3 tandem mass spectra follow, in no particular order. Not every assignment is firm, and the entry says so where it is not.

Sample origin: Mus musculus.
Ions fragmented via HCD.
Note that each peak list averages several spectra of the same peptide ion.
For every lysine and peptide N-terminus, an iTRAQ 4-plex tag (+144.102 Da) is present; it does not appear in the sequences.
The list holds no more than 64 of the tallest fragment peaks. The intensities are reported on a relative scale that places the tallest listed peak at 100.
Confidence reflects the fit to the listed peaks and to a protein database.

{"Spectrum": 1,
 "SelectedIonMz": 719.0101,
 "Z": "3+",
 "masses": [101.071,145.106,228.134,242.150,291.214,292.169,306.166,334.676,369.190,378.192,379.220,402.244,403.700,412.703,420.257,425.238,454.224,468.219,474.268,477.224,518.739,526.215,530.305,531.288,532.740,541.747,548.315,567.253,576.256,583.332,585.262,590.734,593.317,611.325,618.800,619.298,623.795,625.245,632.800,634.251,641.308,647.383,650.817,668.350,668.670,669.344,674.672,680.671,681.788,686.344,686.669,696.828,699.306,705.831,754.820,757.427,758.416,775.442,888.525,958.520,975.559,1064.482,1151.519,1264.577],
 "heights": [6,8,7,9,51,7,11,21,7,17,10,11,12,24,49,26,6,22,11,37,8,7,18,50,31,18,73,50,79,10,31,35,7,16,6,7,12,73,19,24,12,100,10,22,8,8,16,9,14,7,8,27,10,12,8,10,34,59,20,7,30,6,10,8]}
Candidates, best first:
1. LESHGSS[Phospho]EESLQVQEK [65%]
2. LESHGS[Phospho]SEESLQVQEK [30%]
From protein: Versican core protein (Vcan, Q62059)
Fragment annotation for the leading candidate:
291.214,y1
420.257,y2
548.315,y3
647.383,y4
775.442,y5
888.525,y6
975.559,y7
474.268,b3
611.325,b4
306.166,b4^2
668.350,b5
334.676,b5^2
378.192,b6^2
526.215,b8^2
590.734,b9^2
634.251,b10^2
754.820,b12^2
402.244,y2-H2O
530.305,y3-H2O
531.288,y3-NH3
757.427,y5-H2O
758.416,y5-NH3
379.220,y5-H2O^2
593.317,b4-H2O
369.190,b6-H2O^2
412.703,b7-H3PO4^2
477.224,b8-H3PO4^2
541.747,b9-H3PO4^2
585.262,b10-H3PO4^2
625.245,b10-H2O^2
681.788,b11-H2O^2
705.831,b12-H3PO4^2
583.332,a4
686.344,p-H3PO4^3
228.134,internal-QV
242.150,internal-LQ
101.071,Q immonium
145.106,whole tag
669.344,b5 iso1
686.669,p-H3PO4^3 iso1

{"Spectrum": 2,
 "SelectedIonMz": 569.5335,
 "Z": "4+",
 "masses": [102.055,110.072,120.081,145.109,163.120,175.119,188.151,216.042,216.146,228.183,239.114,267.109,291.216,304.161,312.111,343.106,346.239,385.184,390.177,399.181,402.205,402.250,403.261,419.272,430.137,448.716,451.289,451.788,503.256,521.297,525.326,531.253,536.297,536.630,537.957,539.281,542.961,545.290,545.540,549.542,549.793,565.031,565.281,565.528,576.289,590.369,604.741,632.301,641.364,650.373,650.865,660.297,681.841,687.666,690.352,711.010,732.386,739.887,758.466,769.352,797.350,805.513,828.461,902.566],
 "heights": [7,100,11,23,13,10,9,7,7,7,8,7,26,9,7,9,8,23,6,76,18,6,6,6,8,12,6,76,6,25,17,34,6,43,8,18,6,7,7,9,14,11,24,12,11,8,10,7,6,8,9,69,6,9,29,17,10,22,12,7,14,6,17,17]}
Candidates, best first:
1. AGEEEHVYS[Phospho]FPNKQK [75%]
2. AGEEEHVY[Phospho]SFPNKQK [25%]
From protein: Paxillin (Pxn, Q8VI36)
Fragment annotation for the leading candidate:
291.216,y1
419.272,y2
346.239,y3^2
805.513,y4
403.261,y4^2
902.566,y5
451.788,y5^2
525.326,y6^2
690.352,y8^2
739.887,y9^2
539.281,y10^3
216.146,b1
531.253,b4
660.297,b5
797.350,b6
399.181,b6^2
448.716,b7^2
402.250,y2-NH3
641.364,y8-H3PO4^2
681.841,y8-NH3^2
390.177,b6-H2O^2
604.741,b9-H2O^2
188.151,a1
503.256,a4
632.301,a5
769.352,a6
565.031,p-H2O^4
565.281,p-NH3^4
239.114,internal-EH-CO
267.109,internal-EH
430.137,internal-VYS[Phospho]
102.055,E immonium
110.072,H immonium
120.081,F immonium
145.109,whole tag
565.528,p-NH3^4 iso1

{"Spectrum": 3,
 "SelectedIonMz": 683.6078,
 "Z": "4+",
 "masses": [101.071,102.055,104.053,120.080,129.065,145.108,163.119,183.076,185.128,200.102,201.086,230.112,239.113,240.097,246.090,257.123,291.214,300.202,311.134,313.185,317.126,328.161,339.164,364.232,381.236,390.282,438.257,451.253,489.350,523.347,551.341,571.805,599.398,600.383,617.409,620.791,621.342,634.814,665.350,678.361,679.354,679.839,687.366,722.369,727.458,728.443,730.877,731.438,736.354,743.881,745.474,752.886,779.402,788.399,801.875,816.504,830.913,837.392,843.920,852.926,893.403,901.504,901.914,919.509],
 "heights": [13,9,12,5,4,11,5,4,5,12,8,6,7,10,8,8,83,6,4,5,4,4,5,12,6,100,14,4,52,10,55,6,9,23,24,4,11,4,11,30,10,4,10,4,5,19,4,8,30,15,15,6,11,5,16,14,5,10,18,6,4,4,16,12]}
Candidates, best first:
1. VHGLPTTS[Phospho]PSGVNMAELAQQVVK [70%]
2. VHGLPTTSPS[Phospho]GVNMAELAQQVVK [10%]
3. VHGLPTT[Phospho]SPSGVNMAELAQQVVK [10%]
4. VHGLPT[Phospho]TSPSGVNMAELAQQVVK [5%]
From protein: Transcription factor EB (Tfeb, Q9R210)
Fragment annotation for the leading candidate:
291.214,y1
390.282,y2
489.350,y3
617.409,y4
745.474,y5
816.504,y6
381.236,b2
438.257,b3
551.341,b4
736.354,b13^2
801.875,b14^2
837.392,b15^2
901.914,b16^2
599.398,y4-H2O
600.383,y4-NH3
728.443,y5-NH3
919.509,b8-H3PO4
620.791,b11-H2O^2
687.366,b13-H3PO4^2
752.886,b14-H3PO4^2
788.399,b15-H3PO4^2
852.926,b16-H3PO4^2
893.403,b16-NH3^2
523.347,a4
183.076,internal-AE-H2O
185.128,internal-LA
200.102,internal-AQ
201.086,internal-AE
246.090,internal-NM
257.123,internal-QQ
313.185,internal-LAQ
317.126,internal-NMA
328.161,internal-AQQ
101.071,Q immonium
102.055,E immonium
104.053,M immonium
145.108,whole tag